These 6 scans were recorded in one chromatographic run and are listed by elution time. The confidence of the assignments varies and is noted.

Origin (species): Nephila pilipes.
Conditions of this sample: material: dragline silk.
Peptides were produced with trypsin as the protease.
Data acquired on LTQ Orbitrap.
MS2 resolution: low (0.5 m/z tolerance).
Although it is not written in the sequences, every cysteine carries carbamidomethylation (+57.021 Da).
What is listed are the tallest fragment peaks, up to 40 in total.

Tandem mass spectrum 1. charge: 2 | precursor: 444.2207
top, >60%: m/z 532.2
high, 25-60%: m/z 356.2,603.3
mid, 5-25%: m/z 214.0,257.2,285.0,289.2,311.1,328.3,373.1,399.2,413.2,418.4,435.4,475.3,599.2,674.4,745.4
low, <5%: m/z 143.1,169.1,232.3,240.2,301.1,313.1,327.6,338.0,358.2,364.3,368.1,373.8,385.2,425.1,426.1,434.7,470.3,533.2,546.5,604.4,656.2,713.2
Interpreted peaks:
y3 +GGR 289.2
y4 +E 418.4
y5 +G 475.3
y8 +GAA 674.4
y9 +A 745.4
y9^2 373.1
b2 +AA 143.1
b6 413.2
b7 +G 470.3
y9-H2O^2 364.3
p-H2O^2 435.4
Interpretation: AAAGAAGEGGR (confidence 0.80); or AAAAGAGEGGR (confidence 0.15)

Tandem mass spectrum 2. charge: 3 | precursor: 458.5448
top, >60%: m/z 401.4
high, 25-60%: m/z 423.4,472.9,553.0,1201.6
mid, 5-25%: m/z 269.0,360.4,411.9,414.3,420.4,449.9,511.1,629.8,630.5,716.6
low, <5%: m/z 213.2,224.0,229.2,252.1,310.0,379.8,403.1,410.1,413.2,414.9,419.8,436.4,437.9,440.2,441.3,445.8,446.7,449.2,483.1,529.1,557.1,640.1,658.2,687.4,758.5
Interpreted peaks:
y6 716.6
y7^2 +E 423.4
y8^2 +V 472.9
y9^2 +C 553.0
y10 +P 1201.6
y10^3 401.4
y11^2 +G 629.8
y11^3 420.4
b5 529.1
b6 +E 658.2
b3-H2O 252.1
b4-H2O 411.9
b5-H2O 511.1
b6-H2O 640.1
y7-H2O^2 or y11-H2O^3 414.3
Interpretation: N(deam)GPCVEPSKCPK (confidence 0.98)
Precursor error: +0.8 ppm
Matched intensity: 81%
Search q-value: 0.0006
Species: Nephila pilipes
Order not fixed by the main ion series: P7-K12

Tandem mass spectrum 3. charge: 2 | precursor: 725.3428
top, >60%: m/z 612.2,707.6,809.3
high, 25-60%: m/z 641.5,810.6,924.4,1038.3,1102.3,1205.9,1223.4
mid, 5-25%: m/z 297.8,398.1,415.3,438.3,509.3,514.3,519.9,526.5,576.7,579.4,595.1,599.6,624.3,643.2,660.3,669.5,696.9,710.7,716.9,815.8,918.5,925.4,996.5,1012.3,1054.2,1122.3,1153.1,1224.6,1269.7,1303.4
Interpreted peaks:
y3 +QYK 438.3
y6 +PNC 809.3
y7 +D 924.4
y8 +N 1038.3
y8^2 519.9
y9^2 +N 576.7
y10 +A 1223.4
y10^2 612.2
b5 526.5
b6 +D 641.5
b9 +PNC 1012.3
b11 +QY 1303.4
b5-NH3 509.3
b6-NH3 624.3
b10-H2O 1122.3
y7 iso1 925.4
y10 iso1 1224.6
Interpretation: LLANNDPNCQYK (confidence 0.99)
Precursor error: -0.5 ppm
Matched intensity: 54%
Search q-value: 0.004
Species: Nephila pilipes
Order not fixed by the main ion series: P7-C9, Q10-Y11

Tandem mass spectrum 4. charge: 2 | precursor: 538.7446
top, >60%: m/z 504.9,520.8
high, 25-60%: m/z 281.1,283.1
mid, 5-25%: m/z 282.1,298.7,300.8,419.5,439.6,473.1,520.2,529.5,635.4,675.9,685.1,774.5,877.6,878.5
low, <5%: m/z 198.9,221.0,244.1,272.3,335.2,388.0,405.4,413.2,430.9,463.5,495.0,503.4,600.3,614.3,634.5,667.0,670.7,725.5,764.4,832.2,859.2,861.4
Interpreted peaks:
y3 +QCR 463.5
y4 +G 520.2
y5 +N(deam) 635.4
y6 +E 764.4
y7 +N 878.5
y7^2 439.6
y7-H2O^2 430.9
Interpretation: VVNEN(deam)GQCR (confidence 0.60)

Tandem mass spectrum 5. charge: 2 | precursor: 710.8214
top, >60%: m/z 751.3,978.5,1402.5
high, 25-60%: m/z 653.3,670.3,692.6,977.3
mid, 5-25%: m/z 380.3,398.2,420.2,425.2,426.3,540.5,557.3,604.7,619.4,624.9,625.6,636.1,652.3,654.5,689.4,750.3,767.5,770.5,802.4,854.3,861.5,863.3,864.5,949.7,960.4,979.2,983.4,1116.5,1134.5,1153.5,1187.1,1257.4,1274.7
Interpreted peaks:
y3 +WSK 420.2
y6 +N(deam)SE 751.3
y8 +NL 978.5
y10 +GV 1134.5
y11^2 +N 624.9
b6 557.3
b7 +L 670.3
y8-H2O 960.4
y10-H2O 1116.5
b5-H2O 425.2
b7-H2O 652.3
b9-H2O 854.3
b10-H2O 983.4
y12^2 or b7-NH3 653.3
Interpretation: N(deam)GNGVNLN(deam)SEWSK (confidence 0.80); or NGN(deam)GVNLN(deam)SEWSK (confidence 0.20)
Species: Nephila pilipes

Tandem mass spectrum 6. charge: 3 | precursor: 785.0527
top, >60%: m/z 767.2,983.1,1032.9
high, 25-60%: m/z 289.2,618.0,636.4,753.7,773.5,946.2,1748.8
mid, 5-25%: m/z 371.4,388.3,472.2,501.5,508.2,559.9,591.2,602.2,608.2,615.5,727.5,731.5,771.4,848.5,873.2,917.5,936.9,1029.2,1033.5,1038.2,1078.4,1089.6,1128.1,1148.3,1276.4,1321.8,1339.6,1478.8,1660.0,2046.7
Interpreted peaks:
y2 +NR 289.2
y3 +V 388.3
y4 +L 501.5
y5 +N 615.5
y9^2 559.9
y11 +AS 1276.4
y14^2 +SAA 753.7
y18^2 946.2
y20^2 +AL 1038.2
b5 591.2
b8 +SGL 848.5
b13^2 618.0
b15 +NE 1478.8
b19^2 983.1
b20^2 +V 1032.9
y3-NH3 371.4
y17-H2O^2 873.2
y18-H2O^2 936.9
y20-H2O^2 1029.2
b9-H2O 917.5
Interpretation: N(deam)YALQSGLSAAASNEM(ox)LNLVNR (confidence 0.80); or NYALQ(deam)SGLSAAASNEM(ox)LNLVNR (confidence 0.15)
Species: Nephila pilipes